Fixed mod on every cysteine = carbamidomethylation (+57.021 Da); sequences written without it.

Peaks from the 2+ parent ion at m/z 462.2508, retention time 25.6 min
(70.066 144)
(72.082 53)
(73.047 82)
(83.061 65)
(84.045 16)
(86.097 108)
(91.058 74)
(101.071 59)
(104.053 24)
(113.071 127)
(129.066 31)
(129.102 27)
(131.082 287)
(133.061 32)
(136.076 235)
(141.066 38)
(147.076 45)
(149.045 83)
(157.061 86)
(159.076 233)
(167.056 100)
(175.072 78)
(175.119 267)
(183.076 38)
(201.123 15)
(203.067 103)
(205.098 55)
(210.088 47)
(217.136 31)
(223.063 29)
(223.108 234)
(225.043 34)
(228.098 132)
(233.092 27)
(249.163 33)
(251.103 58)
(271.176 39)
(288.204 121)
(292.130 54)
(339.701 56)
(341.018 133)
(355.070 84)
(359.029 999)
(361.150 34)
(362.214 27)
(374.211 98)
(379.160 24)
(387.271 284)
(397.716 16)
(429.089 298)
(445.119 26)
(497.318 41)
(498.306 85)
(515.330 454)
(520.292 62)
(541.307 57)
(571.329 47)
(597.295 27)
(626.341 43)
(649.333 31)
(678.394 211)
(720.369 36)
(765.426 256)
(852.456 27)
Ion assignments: [(175.119, "y1"), (288.204, "y2"), (387.271, "y3"), (515.330, "y4"), (678.394, "y5"), (339.701, "y5^2+"), (765.426, "y6"), (852.456, "y7"), (159.076, "b2"), (271.176, "y2-NH3"), (497.318, "y4-H2O"), (498.306, "y4-NH3"), (374.211, "y6-H2O^2+"), (141.066, "b2-H2O"), (228.098, "b3-H2O"), (131.082, "a2"), (147.076, "internal SS-CO"), (157.061, "internal SS-H2O"), (175.072, "internal SS"), (223.108, "internal SY-CO"), (233.092, "internal SY-H2O"), (251.103, "internal SY"), (292.130, "internal YQ"), (361.150, "internal SYQ-H2O"), (379.160, "internal SYQ"), (72.082, "immonium V"), (84.045, "immonium Q-NH3"), (86.097, "immonium L/I"), (101.071, "immonium Q"), (136.076, "immonium Y")]
Hits:
1. ASSYQVLR 0.99
Mods: none
Formula: C40H66N12O13
Monoisotopic mass: 922.4872 Da
Precursor error: -0.2 ppm
Share of listed intensity explained: 55%
Bond coverage: 7 of 7
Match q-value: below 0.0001
Organism: Frankia alni
Observed mass: 922.487 Da
Stretches of unproven order: none

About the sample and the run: Sample source (organism): Frankia alni ACN14a. Protease used: trypsin. Mass spectrometer used: Q Exactive.